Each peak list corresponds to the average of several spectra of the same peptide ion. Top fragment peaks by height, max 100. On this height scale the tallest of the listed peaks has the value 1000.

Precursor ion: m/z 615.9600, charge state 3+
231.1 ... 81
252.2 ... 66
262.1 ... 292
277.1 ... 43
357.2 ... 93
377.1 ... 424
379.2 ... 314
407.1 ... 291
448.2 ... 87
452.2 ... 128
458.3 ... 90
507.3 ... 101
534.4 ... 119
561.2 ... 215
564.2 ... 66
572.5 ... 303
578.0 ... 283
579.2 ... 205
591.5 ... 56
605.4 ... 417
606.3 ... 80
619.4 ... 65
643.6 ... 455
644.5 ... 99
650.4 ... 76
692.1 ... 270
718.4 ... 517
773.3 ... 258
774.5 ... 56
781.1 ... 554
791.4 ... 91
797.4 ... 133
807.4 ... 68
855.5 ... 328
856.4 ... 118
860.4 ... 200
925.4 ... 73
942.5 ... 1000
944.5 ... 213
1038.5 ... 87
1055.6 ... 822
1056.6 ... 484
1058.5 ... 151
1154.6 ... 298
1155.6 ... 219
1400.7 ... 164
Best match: LATC(+57.02)DMVISHNPQMTK [0.99]
Theoretical neutral mass: 1844.8583 Da | Cleavages seen: 10 of 15 | Source protein: Beta-1,6-galactofuranosyltransferase WbbI (wbbI, P37749) | Protein positions: 112-127 | Order not shown by the fragments: L1-T3, N11-P12, M14-K16
Marked peaks:
- 231.1: y2-17
- 379.2: y3
- 507.3: y4
- 561.2: b5
- 578.0: y10^2+
- 643.6: y11^2+
- 692.1: y12-18^2+
- 718.4: y6
- 781.1: y13^2+
- 791.4: b7
- 855.5: y7
- 856.4: y7 M+1
- 925.4: y8-17
- 942.5: y8
- 1038.5: y9-17
- 1055.6: y9
- 1056.6: y9 M+1
- 1154.6: y10
- 1155.6: y10 M+1
- 1400.7: y12

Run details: Derived from Escherichia coli. The data were collected using HCD fragmentation. MS2 resolution: low (0.5 m/z tolerance).